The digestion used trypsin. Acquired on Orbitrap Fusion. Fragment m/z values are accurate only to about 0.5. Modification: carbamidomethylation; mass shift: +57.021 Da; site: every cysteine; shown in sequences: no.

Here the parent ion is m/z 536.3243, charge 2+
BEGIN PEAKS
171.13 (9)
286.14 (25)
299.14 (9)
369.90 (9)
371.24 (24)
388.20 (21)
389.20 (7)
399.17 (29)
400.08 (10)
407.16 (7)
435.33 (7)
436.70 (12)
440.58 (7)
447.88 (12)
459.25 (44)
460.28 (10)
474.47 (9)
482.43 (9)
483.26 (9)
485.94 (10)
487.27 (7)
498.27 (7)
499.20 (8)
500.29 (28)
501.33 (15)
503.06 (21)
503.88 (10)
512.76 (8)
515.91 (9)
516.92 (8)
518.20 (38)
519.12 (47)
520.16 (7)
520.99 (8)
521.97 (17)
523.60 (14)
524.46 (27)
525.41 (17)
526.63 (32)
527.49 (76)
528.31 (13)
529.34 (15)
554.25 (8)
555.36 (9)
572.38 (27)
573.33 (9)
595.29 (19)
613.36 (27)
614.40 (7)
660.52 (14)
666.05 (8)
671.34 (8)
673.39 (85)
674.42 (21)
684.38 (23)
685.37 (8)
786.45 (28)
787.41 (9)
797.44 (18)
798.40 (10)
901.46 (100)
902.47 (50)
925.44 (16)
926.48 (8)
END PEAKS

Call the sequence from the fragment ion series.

The precursor's neutral mass is 1070.634 Da, given m/z 536.3243 and charge 2+.

y ions in order from the C-terminus, measured from water plus a proton (19.018):
y? 388.20: +369.18 = a gap, not read here
y? 459.25: +71.05 = A
y? 572.38: +113.13 = L/I
y? 673.39: +101.01 = T
y? 786.45: +113.06 = L/I
y? 901.46: +115.01 = D
MH+ - last y ion: 170.18 = tentatively A + V, or G + L/I, order unknown

We read the b series from the N-terminus, starting from a proton (1.007):
b2 171.13: +170.12 = tentatively A + V, or G + L/I, order unknown
b3 286.14: +115.01 = D
b4 399.17: +113.03 = L/I
b5 500.29: +101.12 = T
b6 613.36: +113.07 = L/I
b7 684.38: +71.02 = A
b8 797.44: +113.06 = L/I
b9 925.44: +128.00 = K/Q
MH+ minus water minus the last b ion: 128.19 = K/Q

That gives (170.12 Da)DLTLAL(K/Q)(K/Q); these steps do not settle the rest. Read L as L or I.

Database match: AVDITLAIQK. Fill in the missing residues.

170.12 = AV (calculated 170.106)
The peptide's calculated mass is 1070.634 Da.

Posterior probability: 99%
Ion assignments:
b2: 171.13
b3: 286.14
a4 or y3-NH3: 371.24
y3: 388.20
y3 iso1: 389.20
b4: 399.17
b4 iso1: 400.08
y4: 459.25
y4 iso1: 460.28
b5: 500.29
prec-H2O^2+: 527.49
y5-H2O: 554.25
y5-NH3: 555.36
y5: 572.38
y5 iso1: 573.33
b6-H2O: 595.29
b6: 613.36
b6 iso1: 614.40
y6: 673.39
y6 iso1: 674.42
b7: 684.38
b7 iso1: 685.37
y7: 786.45
y7 iso1: 787.41
b8: 797.44
b8 iso1: 798.40
y8: 901.46
y8 iso1: 902.47
b9: 925.44
b9 iso1: 926.48